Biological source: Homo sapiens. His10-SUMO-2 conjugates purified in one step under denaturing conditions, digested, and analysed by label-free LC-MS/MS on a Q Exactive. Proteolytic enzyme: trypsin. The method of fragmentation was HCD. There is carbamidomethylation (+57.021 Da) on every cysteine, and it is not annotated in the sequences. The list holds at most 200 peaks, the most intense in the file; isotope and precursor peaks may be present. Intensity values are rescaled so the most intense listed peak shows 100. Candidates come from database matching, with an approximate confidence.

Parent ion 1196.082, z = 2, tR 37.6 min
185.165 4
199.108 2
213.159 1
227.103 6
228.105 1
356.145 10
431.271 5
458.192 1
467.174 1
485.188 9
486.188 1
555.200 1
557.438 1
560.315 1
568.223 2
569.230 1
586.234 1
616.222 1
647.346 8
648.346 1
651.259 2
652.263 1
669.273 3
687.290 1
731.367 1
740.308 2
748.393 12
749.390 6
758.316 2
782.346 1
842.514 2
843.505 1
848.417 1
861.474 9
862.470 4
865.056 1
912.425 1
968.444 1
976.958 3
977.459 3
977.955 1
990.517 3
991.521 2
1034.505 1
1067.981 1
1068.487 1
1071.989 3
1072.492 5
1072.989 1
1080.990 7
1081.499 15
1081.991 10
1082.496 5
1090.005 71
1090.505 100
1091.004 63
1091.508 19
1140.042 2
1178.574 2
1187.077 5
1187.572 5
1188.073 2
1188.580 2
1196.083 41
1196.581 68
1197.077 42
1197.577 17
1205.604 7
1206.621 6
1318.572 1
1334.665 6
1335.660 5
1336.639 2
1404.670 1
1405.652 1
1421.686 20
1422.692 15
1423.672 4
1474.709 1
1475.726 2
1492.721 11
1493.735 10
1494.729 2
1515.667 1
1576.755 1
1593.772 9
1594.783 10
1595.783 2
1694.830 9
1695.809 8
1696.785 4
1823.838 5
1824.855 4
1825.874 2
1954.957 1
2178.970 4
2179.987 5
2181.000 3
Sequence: LVPEEETTASENTEITSERQK
Probability: 99%
Alternative assignments: none in contention
Modified residues: none
Bonds covered: 15 of 20
Species: Homo sapiens
Measured neutral mass: 2390.149 Da
Order not shown by the fragments: L1-V2, P3-E4, N12-T13, R19-K21
Peak labels: 185.165 a2+; 199.108 internal-PE-CO; 213.159 b2+; 227.103 internal-PE; 228.105 internal-PE 13C; 356.145 internal-PEE; 431.271 y3+; 485.188 internal-PEEE; 486.188 internal-PEEE 13C; 560.315 y4+; 586.234 internal-PEEET; 647.346 y5+; 648.346 y5+ 13C; 731.367 y6-NH3+; 748.393 y6+; 749.390 y6+ 13C; 861.474 y7+; 862.470 y7+ 13C; 912.425 y16++; 968.444 y17-NH3++; 976.958 y17++; 977.459 y17++ 13C; 977.955 y17++ 13C2; 990.517 y8+; 991.521 y8+ 13C; 1080.990 y19-H2O++; 1081.499 y19-NH3++; 1090.005 y19++; 1090.505 y19++ 13C; 1091.004 y19++ 13C2; 1091.508 y19++ 13C3; 1187.077 precursor-H2O++; 1187.572 precursor-H2O++ 13C; 1188.073 precursor-H2O++ 13C2; 1188.580 precursor-H2O++ 13C3; 1196.083 precursor++; 1196.581 precursor++ 13C; 1197.077 precursor++ 13C2; 1197.577 precursor++ 13C3; 1205.604 y10+; 1334.665 y11+; 1335.660 y11+ 13C; 1404.670 y12-NH3+; 1421.686 y12+; 1422.692 y12+ 13C; 1474.709 y13-H2O+; 1492.721 y13+; 1493.735 y13+ 13C; 1494.729 y13+ 13C2; 1576.755 y14-NH3+; 1593.772 y14+; 1594.783 y14+ 13C; 1595.783 y14+ 13C2; 1694.830 y15+; 1823.838 y16+; 1824.855 y16+ 13C; 1825.874 y16+ 13C2; 2178.970 y19+; 2179.987 y19+ 13C; 2181.000 y19+ 13C2